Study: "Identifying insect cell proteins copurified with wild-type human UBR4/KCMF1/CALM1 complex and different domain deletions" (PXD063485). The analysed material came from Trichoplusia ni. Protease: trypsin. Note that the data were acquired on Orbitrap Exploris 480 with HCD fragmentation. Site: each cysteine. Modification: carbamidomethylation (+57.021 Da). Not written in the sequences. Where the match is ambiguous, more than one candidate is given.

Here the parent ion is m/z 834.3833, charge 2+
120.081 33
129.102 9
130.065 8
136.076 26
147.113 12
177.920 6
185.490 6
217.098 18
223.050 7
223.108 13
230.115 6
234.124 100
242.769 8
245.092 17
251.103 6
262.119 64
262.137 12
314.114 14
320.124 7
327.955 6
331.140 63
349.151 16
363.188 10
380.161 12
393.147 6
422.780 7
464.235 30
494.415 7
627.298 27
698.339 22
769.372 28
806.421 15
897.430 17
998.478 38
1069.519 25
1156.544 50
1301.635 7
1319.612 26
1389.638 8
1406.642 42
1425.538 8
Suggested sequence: NFSYSATQAAYTTDK
Match confidence: firm
Competing matches: none close
Mods: none
Formula: C73H106N18O27
Calculated monoisotopic mass: 1666.7475 Da
Error: +2.7 ppm
Cleavage: one end was not made by the enzyme
Residues the ladder does not order: N1-F2
Annotated peaks:
imm(F) 120.081
y(1)-H2O 129.102
imm(Y) 136.076
y(1) 147.113
internal SY-CO 223.108
internal TQ 230.115
a(2) 234.124
b(2)-NH3 245.092
internal SY 251.103
b(2) 262.119
y(2) 262.137
b(3)-H2O 331.140
b(3) 349.151
y(3) 363.188
y(4) 464.235
y(5) 627.298
y(6) 698.339
y(7) 769.372
y(8) 897.430
y(9) 998.478
y(10) 1069.519
y(11) 1156.544
y(12) 1319.612